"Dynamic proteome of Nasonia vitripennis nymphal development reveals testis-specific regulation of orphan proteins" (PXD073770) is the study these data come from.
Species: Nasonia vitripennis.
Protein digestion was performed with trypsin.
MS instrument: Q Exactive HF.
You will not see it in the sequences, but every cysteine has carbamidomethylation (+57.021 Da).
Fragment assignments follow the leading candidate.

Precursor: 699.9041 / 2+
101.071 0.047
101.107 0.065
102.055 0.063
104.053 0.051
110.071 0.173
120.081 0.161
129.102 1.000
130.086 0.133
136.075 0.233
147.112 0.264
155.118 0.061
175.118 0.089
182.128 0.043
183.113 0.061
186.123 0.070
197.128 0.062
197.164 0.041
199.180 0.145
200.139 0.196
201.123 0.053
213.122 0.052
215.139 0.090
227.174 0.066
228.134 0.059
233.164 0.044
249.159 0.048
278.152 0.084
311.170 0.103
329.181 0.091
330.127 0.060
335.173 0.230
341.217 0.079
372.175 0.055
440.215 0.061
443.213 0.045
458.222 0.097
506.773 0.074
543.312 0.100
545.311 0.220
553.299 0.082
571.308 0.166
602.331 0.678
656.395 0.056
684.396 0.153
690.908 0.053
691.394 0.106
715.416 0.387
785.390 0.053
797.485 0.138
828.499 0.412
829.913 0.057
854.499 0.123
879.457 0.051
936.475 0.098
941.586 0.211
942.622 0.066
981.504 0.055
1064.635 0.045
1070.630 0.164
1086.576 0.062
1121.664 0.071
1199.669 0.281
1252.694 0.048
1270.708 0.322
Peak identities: 101.107 is a1; 102.055 is imm(E); 104.053 is imm(M); 129.102 is y1-H2O; 130.086 is y1-NH3; 147.112 is y1; 182.128 is b2-H2O; 183.113 is b2-NH3; 199.180 is int(IL-CO); 200.139 is b2; 227.174 is int(IL); 278.152 is y2; 311.170 is b3-H2O; 329.181 is b3; 330.127 is int(AEE); 335.173 is y3; 372.175 is int(EEI); 440.215 is b4-H2O; 443.213 is int(AEEI); 458.222 is b4; 543.312 is a5; 545.311 is y5; 553.299 is b5-H2O; 571.308 is b5; 602.331 is y6; 656.395 is a6; 684.396 is b6; 690.908 is prec-H2O++; 691.394 is prec-NH3++; 715.416 is y7; 797.485 is b7; 828.499 is y8; 854.499 is b8; 941.586 is y9; 1064.635 is b10; 1070.630 is y10; 1121.664 is b11; 1199.669 is y11; 1252.694 is b12; 1270.708 is y12
Sequences that fit:
1) KAEEILLGPLGMK (0.99)
Calculated mass: 1397.7952 Da; Error: -1.1 ppm; Explained intensity: 78%; Neutral mass: 1397.794 Da